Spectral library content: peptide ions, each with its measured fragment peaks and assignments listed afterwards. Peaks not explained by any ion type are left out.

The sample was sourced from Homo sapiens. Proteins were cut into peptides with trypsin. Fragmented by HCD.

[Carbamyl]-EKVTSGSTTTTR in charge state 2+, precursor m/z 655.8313
102.055 57 imm(E)
173.128 36 int. VT-CO
175.119 95 y1
201.123 60 int. VT
283.140 450 b2-H2O
284.124 208 b2-NH3
301.150 183 b2
382.208 116 b3-H2O
383.193 40 b3-NH3
400.219 112 b3
579.309 83 y5
666.341 99 y6
723.362 406 y7
810.395 488 y8
911.442 999 y9
1010.510 652 y10
Confidence: 99%

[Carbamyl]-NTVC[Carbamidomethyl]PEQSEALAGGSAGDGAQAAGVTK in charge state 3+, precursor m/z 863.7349
186.087 102 int. AGG
241.093 646 b2-H2O
248.160 326 y2
259.104 675 b2
330.177 130 a3
340.161 733 b3-H2O
355.161 173 int. PEQ
358.171 703 b3
361.154 74 int. TVC[Carbamidomethyl]
404.250 315 y4
475.287 192 y5
500.192 156 b4-H2O
515.194 108 int. C[Carbamidomethyl]PEQ
518.203 155 b4
546.325 191 y6
571.234 239 int. PEQSE
642.273 218 int. PEQSEA
674.383 148 y7
745.417 81 y8
802.443 333 y9
917.473 215 y10
974.489 999 y11
1027.488 159 y23-H2O^2+
1036.500 330 y23^2+
1045.530 354 y12
1107.506 102 y24-H2O^2+
1116.513 330 y24^2+
1132.559 156 y13
1141.457 88 b10-H2O
1189.581 266 y14
1246.604 708 y15
1317.639 415 y16
1501.773 82 y18
Confidence: 99%

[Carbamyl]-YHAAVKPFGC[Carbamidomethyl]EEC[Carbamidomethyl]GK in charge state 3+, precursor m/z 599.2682
129.102 928 y1-H2O
130.086 84 y1-NH3
133.043 104 imm(C(cam))
136.076 136 imm(Y)
147.113 171 y1
187.108 251 y2-NH3
204.134 110 y2
344.135 448 b2
364.165 121 y3
415.172 187 b3
486.208 212 b4
530.578 999 y14^3+
542.211 276 y9^2+
593.596 218 parent-NH3^3+
606.260 162 y10^2+
691.315 215 y12^2+
726.834 856 y13^2+
839.300 276 y7
986.365 155 y8
1083.423 587 y9
Confidence: 99%